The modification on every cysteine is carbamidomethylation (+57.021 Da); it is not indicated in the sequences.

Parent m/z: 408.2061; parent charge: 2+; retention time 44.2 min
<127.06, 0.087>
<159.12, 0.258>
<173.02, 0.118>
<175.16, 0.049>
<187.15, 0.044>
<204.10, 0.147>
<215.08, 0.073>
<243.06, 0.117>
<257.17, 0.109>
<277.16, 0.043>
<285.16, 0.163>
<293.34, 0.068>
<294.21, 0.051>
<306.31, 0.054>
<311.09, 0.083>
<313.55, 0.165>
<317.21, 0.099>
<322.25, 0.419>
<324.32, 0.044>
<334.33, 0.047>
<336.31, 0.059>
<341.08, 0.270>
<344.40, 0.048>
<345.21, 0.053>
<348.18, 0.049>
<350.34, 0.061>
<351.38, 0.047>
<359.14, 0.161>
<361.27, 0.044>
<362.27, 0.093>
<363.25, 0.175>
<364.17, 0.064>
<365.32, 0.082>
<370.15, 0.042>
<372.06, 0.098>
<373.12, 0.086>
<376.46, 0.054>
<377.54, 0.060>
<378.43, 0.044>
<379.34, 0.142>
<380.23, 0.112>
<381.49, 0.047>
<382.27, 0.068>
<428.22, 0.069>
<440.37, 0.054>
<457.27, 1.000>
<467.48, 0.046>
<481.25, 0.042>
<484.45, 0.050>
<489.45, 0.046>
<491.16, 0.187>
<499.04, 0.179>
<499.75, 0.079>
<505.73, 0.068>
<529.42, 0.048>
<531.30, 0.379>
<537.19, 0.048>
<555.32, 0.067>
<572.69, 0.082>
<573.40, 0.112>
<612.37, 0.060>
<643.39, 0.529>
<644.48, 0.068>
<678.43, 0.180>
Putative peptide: GDWS[Dehydrated]ALGK
Match confidence: highly likely, 85%
PTMs: dehydration on S4
Chemical formula: C37H54N10O11
Calculated monoisotopic mass: 814.3974 Da
Matched intensity: 46%
Observed mass: 814.398 Da
Order taken from the database: G1-D2, G7-K8
Ions assigned:
mz,ion
204.10,y2
317.21,y3
457.27,y5
643.39,y6
322.25,y6 2+
173.02,b2
359.14,b3
428.22,b4
499.04,b5
612.37,b6
187.15,y2-NH3
341.08,b3-H2O
481.25,b5-H2O
159.12,imm(W)
644.48,y6 13C

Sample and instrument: Organisms in this study: Mus musculus and Rattus norvegicus. Experimental condition: material: brain membrane fraction; treatment: affinity purification with anti-TAFA1; method: Orbitrap Elite, CID top10. enzyme=trypsin. Fragmentation by CID. Fragment tolerance: 0.5 m/z.